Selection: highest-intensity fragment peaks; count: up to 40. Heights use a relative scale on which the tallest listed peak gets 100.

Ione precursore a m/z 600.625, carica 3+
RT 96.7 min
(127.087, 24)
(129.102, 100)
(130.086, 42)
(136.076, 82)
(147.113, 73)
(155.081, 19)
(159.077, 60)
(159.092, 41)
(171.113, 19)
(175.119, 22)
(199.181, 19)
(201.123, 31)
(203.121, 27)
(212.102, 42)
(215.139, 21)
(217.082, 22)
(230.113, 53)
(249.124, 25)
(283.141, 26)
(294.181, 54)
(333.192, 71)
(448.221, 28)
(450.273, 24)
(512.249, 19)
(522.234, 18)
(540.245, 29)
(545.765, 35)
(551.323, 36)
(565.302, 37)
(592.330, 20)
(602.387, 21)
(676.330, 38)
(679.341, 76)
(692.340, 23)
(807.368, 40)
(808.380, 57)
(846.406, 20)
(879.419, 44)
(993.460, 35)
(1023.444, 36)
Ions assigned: 147.113: y1, 294.181: y2, 565.302: y5, 679.341: y6, 808.380: y7, 879.419: y8, 993.460: y9, 545.765: y10(2+), 159.077: b2, 230.113: b3, 540.245: b5, 129.102: y1-H2O, 130.086: y1-NH3, 212.102: b3-H2O, 522.234: b5-H2O, 692.340: b7-H2O, 512.249: a5, 127.087: internal GP-CO, 155.081: internal GP, 171.113: internal LG, 283.141: internal PNA, 136.076: imm. Y
Interpretation: TGAYFLGPNAENGN[+0.9840]VFK - likely; else TGAYFLGPNAEN[+0.9840]GNVFK - long shot
Same sequence; the site is what is uncertain.
Source protein: Uncharacterized protein (NEMVEDRAFT_v1g208016, A7S7J3) | Observed mass: 1798.853 Da

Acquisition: The origin of the sample is Nematostella vectensis. Protease for the digest: trypsin. Instrument: Q Exactive (fragmentation by HCD).